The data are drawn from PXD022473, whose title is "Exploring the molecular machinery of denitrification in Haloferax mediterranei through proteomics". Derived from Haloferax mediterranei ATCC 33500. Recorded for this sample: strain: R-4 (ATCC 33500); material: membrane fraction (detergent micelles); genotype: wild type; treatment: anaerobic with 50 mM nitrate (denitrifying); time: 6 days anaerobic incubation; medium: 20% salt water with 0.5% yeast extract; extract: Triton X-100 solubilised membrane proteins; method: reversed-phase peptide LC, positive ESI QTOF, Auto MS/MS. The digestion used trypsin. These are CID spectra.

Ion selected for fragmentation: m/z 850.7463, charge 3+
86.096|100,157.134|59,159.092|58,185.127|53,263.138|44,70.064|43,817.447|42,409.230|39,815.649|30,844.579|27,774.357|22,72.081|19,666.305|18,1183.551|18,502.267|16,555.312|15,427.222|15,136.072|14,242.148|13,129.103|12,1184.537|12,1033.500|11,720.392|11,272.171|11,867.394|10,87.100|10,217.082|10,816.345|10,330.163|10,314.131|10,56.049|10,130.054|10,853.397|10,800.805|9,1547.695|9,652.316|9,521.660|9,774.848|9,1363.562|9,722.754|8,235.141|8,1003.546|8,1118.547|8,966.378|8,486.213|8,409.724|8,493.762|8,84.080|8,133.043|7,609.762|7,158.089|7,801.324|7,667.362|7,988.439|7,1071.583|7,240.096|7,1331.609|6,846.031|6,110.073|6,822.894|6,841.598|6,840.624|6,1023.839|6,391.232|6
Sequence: ALGEDVGEHYFITDWPSEIKPF
P(correct): 90%
Other candidates: none
Modified residues: none | Precursor mass error: +2.2 ppm | Cleavages seen: 10 of 21 | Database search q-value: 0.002 | From protein: Aspartate--tRNA(Asp/Asn) ligase (aspS, I3R2A4) | Organism: Haloferax mediterranei | Cleavage: one end was not made by the enzyme | Residues the ladder does not order: A1-L2, E4-D5, V6-I12, S17-I19, P21-F22
Annotated peaks: 70.06 P immonium | 72.08 V immonium | 84.08 K-NH3 immonium | 86.10 L/I immonium | 87.10 L/I immonium isotope | 110.07 H immonium | 157.13 a2 | 159.09 W immonium | 185.13 b2 | 217.08 int. TD | 242.15 b3 | 263.14 y2 | 314.13 int. PSE | 330.16 int. ITD | 391.23 y3 | 409.23 y7++ | 486.21 b5 | 493.76 y8-NH3++ | 502.27 y8++ | 555.31 int. PSEIK | 666.31 b12++ | 720.39 y6 | 774.36 b14++ | 817.45 y7 | 867.39 b15++ | 1118.55 y9 | 1183.55 y20++ | 1184.54 b21-NH3++ | 1331.61 b12 | 1547.70 b14